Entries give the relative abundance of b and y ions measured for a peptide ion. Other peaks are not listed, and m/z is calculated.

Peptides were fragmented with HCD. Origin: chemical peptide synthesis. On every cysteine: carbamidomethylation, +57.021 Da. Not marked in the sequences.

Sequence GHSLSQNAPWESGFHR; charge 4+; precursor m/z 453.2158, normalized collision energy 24
```
    175.12;3 (y1)
    195.09;3 (b2)
    241.62;1 (b5^2)
    282.12;2 (b3)
    305.65;2 (b6^2)
    312.18;2 (y2)
    339.16;20 (y8^3)
    362.67;13 (b7^2)
    362.84;1 (y9^3)
    366.67;1 (y6^2)
    395.20;4 (b4)
    398.19;9 (b8^2)
    459.25;2 (y3)
    459.71;10 (y7^2)
    482.24;4 (b5)
    508.24;100 (y8^2)
    516.27;4 (y4)
    543.76;7 (y9^2)
    600.78;4 (y10^2)
    603.30;14 (y5)
    610.29;11 (b6)
    647.79;2 (b12^2)
    724.34;17 (b7)
    732.34;23 (y6)
    795.37;3 (b8)
    918.42;10 (y7)
    1015.47;2 (y8)
```

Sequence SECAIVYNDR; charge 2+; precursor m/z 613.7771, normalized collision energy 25
```
    175.12;4 (y1)
    217.08;20 (b2)
    290.15;3 (y2)
    333.66;1 (y5^2)
    377.11;23 (b3)
    390.21;1 (y6^2)
    404.19;12 (y3)
    425.72;1 (y7^2)
    448.15;33 (b4)
    505.74;32 (y8^2)
    561.23;17 (b5)
    567.25;58 (y4)
    570.26;1 (y9^2)
    660.30;6 (b6)
    666.32;100 (y5)
    779.40;57 (y6)
    823.37;1 (b7)
    850.44;40 (y7)
    937.41;1 (b8)
    1010.47;30 (y8)
```

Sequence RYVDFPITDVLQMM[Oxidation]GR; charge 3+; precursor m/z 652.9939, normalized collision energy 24
```
    175.12;3 (y1)
    232.14;13 (y2)
    319.64;4 (y5^2)
    376.18;18 (y6^2)
    379.18;16 (y3)
    389.70;54 (b6^2)
    425.72;3 (y7^2)
    446.24;21 (b7^2)
    496.76;17 (b8^2)
    510.22;51 (y4)
    533.75;12 (y9^2)
    534.27;15 (b4)
    554.28;33 (b9^2)
    603.81;38 (b10^2)
    638.27;92 (y5)
    638.82;3 (y11^2)
    660.35;7 (b11^2)
    681.34;100 (b5)
    751.36;88 (y6)
    850.43;16 (y7)
    891.47;49 (b7)
    965.45;24 (y8)
    992.52;14 (b8)
    1066.50;50 (y9)
    1107.55;62 (b9)
    1206.62;32 (b10)
    1319.70;7 (b11)
```

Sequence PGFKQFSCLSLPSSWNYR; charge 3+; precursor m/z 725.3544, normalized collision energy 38
```
    155.08;9 (b2)
    175.12;13 (y1)
    302.15;7 (b3)
    338.18;4 (y2)
    396.71;1 (b7^2)
    430.24;5 (b4)
    452.23;4 (y3)
    455.21;9 (y7^2)
    476.72;2 (b8^2)
    558.30;5 (b5)
    576.78;1 (b10^2)
    638.30;7 (y4)
    705.37;4 (b6)
    725.34;15 (y5)
    792.40;4 (b7)
    812.37;29 (y6)
    909.42;100 (y7)
    952.43;3 (b8)
    1022.51;7 (y8)
    1065.52;1 (b9)
    1109.54;10 (y9)
    1152.55;2 (b10)
    1222.62;2 (y10)
```

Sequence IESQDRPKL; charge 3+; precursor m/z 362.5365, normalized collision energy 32
```
    132.10;82 (y1)
    243.13;13 (b2)
    260.20;29 (y2)
    357.25;19 (y3)
    422.24;24 (y7^2)
    477.75;19 (b8^2)
    513.35;43 (y4)
    628.38;100 (y5)
    756.44;50 (y6)
    843.47;30 (y7)
```

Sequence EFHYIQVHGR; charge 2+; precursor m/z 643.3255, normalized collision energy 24
```
    175.12;2 (y1)
    232.14;10 (y2)
    277.12;1 (b2)
    369.20;12 (y3)
    414.18;34 (b3)
    436.74;1 (y7^2)
    468.27;9 (y4)
    505.27;100 (y8^2)
    577.24;14 (b4)
    578.80;22 (y9^2)
    596.33;26 (y5)
    690.32;8 (b5)
    709.41;36 (y6)
    818.38;5 (b6)
    872.47;45 (y7)
    917.45;5 (b7)
    1009.53;6 (y8)
    1054.51;4 (b8)
    1111.53;1 (b9)
```

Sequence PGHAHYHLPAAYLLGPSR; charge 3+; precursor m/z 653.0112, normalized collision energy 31
```
    155.08;8 (b2)
    175.12;15 (y1)
    292.14;6 (b3)
    359.20;13 (y3)
    363.18;7 (b4)
    400.68;82 (b7^2)
    416.23;68 (y4)
    457.23;55 (b8^2)
    500.24;13 (b5)
    505.75;8 (b9^2)
    522.80;60 (y10^2)
    529.31;65 (y5)
    541.27;29 (b10^2)
    576.79;39 (b11^2)
    579.34;4 (y11^2)
    642.39;36 (y6)
    658.32;39 (b12^2)
    663.30;16 (b6)
    714.86;18 (b13^2)
    771.40;9 (b14^2)
    797.93;5 (y14^2)
    800.36;42 (b7)
    805.46;33 (y7)
    833.45;9 (y15^2)
    876.49;41 (y8)
    913.44;58 (b8)
    930.49;6 (y17^2)
    947.53;23 (y9)
    1044.58;100 (y10)
    1157.67;8 (y11)
```

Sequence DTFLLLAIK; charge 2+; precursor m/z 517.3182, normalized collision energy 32
```
    147.11;23 (y1)
    217.08;39 (b2)
    260.20;21 (y2)
    331.23;33 (y3)
    335.75;1 (y6^2)
    364.15;16 (b3)
    409.28;4 (y7^2)
    444.32;42 (y4)
    477.23;8 (b4)
    557.40;96 (y5)
    590.32;3 (b5)
    670.49;100 (y6)
    703.40;2 (b6)
    774.44;1 (b7)
    817.55;95 (y7)
    918.60;1 (y8)
```

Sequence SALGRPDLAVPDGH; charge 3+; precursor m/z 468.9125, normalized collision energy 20
```
    156.08;3 (y1)
    159.08;22 (b2)
    213.09;20 (y4^2)
    262.63;3 (y5^2)
    272.16;4 (b3)
    328.13;1 (y3)
    405.73;4 (b8^2)
    425.18;61 (y4)
    441.25;15 (b9^2)
    460.73;1 (y9^2)
    485.28;1 (b5)
    490.78;7 (b10^2)
    524.25;7 (y5)
    538.78;1 (y10^2)
    567.29;38 (y11^2)
    595.28;4 (y6)
    623.83;100 (y12^2)
    659.35;6 (y13^2)
    697.36;2 (b7)
    708.37;1 (y7)
    810.45;4 (b8)
    881.48;27 (b9)
    980.55;5 (b10)
```

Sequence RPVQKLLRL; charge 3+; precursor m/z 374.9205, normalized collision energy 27
```
    132.10;1 (y1)
    201.15;1 (y3^2)
    241.15;3 (b4^2)
    254.16;24 (b2)
    257.69;10 (y4^2)
    288.20;13 (y2)
    305.20;2 (b5^2)
    321.74;8 (y5^2)
    353.23;80 (b3)
    361.74;20 (b6^2)
    385.77;1 (y6^2)
    401.29;85 (y3)
    418.28;1 (b7^2)
    435.30;2 (y7^2)
    481.29;53 (b4)
    483.83;6 (y8^2)
    496.33;1 (b8^2)
    514.37;100 (y4)
    609.38;26 (b5)
    642.47;46 (y5)
    770.52;4 (y6)
    869.59;1 (y7)
    966.65;1 (y8)
```